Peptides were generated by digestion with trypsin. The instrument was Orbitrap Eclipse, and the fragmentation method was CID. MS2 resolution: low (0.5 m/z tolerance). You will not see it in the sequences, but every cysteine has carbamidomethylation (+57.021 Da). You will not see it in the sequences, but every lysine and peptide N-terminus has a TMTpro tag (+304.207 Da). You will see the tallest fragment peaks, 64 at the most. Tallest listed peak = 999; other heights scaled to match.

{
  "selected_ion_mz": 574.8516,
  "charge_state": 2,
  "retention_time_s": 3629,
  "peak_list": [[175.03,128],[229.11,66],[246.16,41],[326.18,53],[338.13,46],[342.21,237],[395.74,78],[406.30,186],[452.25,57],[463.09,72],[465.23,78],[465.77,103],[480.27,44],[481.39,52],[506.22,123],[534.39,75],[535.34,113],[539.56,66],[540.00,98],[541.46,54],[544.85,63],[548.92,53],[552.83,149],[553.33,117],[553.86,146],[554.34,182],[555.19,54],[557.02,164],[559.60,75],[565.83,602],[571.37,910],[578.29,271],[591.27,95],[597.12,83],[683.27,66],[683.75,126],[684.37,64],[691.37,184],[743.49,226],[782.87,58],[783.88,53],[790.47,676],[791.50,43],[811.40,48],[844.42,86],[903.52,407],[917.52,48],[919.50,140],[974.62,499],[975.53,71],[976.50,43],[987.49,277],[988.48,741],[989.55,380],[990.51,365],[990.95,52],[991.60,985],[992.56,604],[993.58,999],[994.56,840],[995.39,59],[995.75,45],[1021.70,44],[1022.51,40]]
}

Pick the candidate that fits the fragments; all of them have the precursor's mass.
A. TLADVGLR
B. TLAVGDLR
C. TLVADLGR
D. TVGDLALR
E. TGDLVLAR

Which one? E, TGDLVLAR. In terms of matched b and y ions, the counts are 5 for A, 5 for B, 5 for C, 5 for D and 11 for E.

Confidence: confident, 99%
Identified fragments: 175.03 [y1], 229.11 [y2-NH3], 246.16 [y2], 342.21 [y3-NH3], 406.30 [b1], 553.33 [y5-H2O], 554.34 [y5-NH3], 555.19 [y5-NH3 isotope], 565.83 [parent-H2O++], 571.37 [y5], 578.29 [b3], 691.37 [b4], 743.49 [y7], 790.47 [b5], 791.50 [b5 isotope], 903.52 [b6], 974.62 [b7], 975.53 [b7 isotope]